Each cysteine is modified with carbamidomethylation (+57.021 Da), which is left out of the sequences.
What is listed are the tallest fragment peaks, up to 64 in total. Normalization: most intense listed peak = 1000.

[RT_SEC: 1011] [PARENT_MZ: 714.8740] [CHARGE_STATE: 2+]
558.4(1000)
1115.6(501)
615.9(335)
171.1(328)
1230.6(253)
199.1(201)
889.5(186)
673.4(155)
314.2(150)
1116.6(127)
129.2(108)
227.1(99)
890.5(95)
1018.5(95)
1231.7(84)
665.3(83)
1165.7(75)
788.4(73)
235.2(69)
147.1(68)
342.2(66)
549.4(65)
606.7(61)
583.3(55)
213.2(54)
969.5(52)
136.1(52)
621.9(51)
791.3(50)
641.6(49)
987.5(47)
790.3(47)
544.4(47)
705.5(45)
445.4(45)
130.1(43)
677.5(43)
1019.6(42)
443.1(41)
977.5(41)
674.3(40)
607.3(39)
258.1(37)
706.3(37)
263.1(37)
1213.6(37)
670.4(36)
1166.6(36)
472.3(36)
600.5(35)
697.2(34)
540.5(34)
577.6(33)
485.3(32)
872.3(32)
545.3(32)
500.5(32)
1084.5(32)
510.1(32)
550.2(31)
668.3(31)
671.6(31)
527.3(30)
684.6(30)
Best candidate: VVDPETDERLQK (confidence 0.99)
Calculated monoisotopic mass: 1427.7256 Da | Share of listed intensity explained: 70% | Bond coverage: 9 of 11 | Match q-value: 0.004 | Order not fixed by the main ion series: R9-Q11
Interpreted peaks: 129.2 y1-H2O+, 147.1 y1+, 171.1 a2+, 199.1 b2+, 258.1 y2-NH3+, 314.2 b3+, 445.4 y7++, 527.3 y4-NH3+, 544.4 y4+, 558.4 y9++, 615.9 y10++, 665.3 y11++, 673.4 y5+, 674.3 y5+ isotope, 788.4 y6+, 889.5 y7+, 890.5 y7+ isotope, 1018.5 y8+, 1019.6 y8+ isotope, 1115.6 y9+, 1116.6 y9+ isotope, 1213.6 y10-NH3+, 1230.6 y10+, 1231.7 y10+ isotope

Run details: Derived from Sus scrofa domesticus. The sample: strain: Duroc; material: seminal plasma extracellular vesicles; method: nano-LC C18, Orbitrap Fusion Lumos, positive mode, data-dependent acquisition. Protein cleavage by trypsin. Method used for fragmentation: HCD. Low-resolution MS/MS; allow 0.5 m/z on fragment masses.